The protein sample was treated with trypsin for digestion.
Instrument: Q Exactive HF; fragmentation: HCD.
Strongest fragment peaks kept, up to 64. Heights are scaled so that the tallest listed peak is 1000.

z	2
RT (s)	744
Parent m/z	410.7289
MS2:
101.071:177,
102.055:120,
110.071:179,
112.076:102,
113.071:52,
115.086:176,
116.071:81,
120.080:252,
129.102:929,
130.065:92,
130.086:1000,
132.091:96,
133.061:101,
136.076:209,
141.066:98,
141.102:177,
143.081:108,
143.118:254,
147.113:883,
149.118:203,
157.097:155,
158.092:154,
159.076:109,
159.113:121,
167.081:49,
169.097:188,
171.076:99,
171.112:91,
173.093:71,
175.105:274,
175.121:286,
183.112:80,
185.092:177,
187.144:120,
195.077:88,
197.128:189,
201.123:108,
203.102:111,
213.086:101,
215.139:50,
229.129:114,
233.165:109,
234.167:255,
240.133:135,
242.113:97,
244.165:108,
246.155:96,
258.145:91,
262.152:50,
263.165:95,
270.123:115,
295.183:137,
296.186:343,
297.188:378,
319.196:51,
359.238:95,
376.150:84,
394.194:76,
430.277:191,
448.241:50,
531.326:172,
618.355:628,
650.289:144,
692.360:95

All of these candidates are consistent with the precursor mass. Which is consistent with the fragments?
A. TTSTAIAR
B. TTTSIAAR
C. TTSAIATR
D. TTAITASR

Best fit: A

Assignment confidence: almost certain, 99%
Ions assigned: y1 = 175.121, y2 = 246.155, y3 = 359.238, y4 = 430.277, y5 = 531.326, y6 = 618.355, b2 = 203.102, y1-NH3 = 158.092, y2-NH3 = 229.129, b2-H2O = 185.092, a2 = 175.105